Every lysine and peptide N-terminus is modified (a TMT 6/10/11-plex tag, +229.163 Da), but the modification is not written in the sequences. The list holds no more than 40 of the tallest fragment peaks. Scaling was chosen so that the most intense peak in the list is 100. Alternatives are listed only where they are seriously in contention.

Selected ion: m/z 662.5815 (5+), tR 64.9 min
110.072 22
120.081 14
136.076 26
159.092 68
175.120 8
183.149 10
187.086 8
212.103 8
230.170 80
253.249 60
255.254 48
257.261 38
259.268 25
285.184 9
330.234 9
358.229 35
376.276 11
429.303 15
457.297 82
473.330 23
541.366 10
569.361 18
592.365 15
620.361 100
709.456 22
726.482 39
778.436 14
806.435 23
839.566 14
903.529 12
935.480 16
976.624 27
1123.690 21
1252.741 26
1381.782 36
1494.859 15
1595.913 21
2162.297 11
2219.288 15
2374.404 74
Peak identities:
376.276: y1
473.330: y2
726.482: y4
839.566: y5
976.624: y6
1123.690: y7
1252.741: y8
1381.782: y9
1494.859: y10
1595.913: y11
903.529: y13^2
2374.404: y16
358.229: b2
457.297: b3
620.361: b4
806.435: b5
935.480: b6
709.456: y4-NH3
330.234: a2
429.303: a3
592.365: a4
212.103: internal PN
569.361: internal PNK
110.072: H immonium
120.081: F immonium
136.076: Y immonium
159.092: W immonium
230.170: cleaved tag
Top candidate: GAVYWEPNKPLTIEEFHIPRPK - 0.99
Modified residues: only the fixed ones
Intensity explained: 77%
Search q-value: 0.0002
Organism: Pisum sativum
Measured neutral mass: 3307.871 Da

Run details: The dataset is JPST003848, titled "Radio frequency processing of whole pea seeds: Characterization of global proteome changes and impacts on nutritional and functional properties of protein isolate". Source organism: Lathyrus oleraceus subsp. oleraceus. Sample conditions: material: seed protein isolate. The protease here was trypsin. The peptides were measured on Q Exactive.